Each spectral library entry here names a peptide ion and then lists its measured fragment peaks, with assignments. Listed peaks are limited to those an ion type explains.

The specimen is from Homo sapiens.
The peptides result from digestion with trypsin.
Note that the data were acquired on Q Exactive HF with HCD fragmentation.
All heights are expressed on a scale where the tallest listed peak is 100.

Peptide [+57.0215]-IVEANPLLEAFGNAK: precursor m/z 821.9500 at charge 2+
120.08(31) [imm. F]
129.10(21) [y_1-H2O]
130.09(7) [y_1-NH3]
143.12(100) [a_1]
147.11(12) [y_1]
171.11(8) [b_1]
183.15(10) [int(PL-CO)]
201.13(12) [y_2-NH3]
211.15(10) [int(PL)]
212.10(9) [int(NP)]
229.12(10) [int(VE)]
242.19(80) [a_2]
270.18(32) [b_2]
389.22(11) [y_4]
399.23(37) [b_3]
414.20(8) [int(VEAN)]
470.27(15) [b_4]
536.29(13) [y_5]
584.31(8) [b_5]
607.33(16) [y_6]
736.36(17) [y_7]
849.44(15) [y_8]
1059.59(46) [y_10]
1173.63(13) [y_11]
1244.67(15) [y_12]
1373.72(28) [y_13]
Confidence: 90%

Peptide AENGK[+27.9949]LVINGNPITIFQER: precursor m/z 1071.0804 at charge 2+
175.12(16) [y_1]
201.09(6) [b_2]
304.17(6) [y_2]
327.20(7) [int(GK[+27.9949]L)]
328.16(24) [int(NGK[+27.9949])]
372.15(9) [b_4]
432.22(14) [y_3]
441.25(12) [int(NGK[+27.9949]L)]
510.23(6) [b_5-H2O]
511.22(9) [b_5-NH3]
528.25(23) [b_5]
579.29(51) [y_4]
624.31(17) [b_6-NH3]
641.33(19) [b_6]
692.38(18) [y_5]
722.38(6) [b_7-H2O]
723.37(21) [b_7-NH3]
740.39(17) [b_7]
793.42(30) [y_6]
836.45(6) [b_8-NH3]
853.47(9) [b_8]
1003.56(69) [y_8]
1117.60(14) [y_9]
1174.63(51) [y_10]
1271.62(9) [y_11-NH3]
1288.67(92) [y_11]
1401.74(100) [y_12]
1483.78(6) [y_13-NH3]
1500.80(58) [y_13]
1613.88(35) [y_14]
Confidence: 90%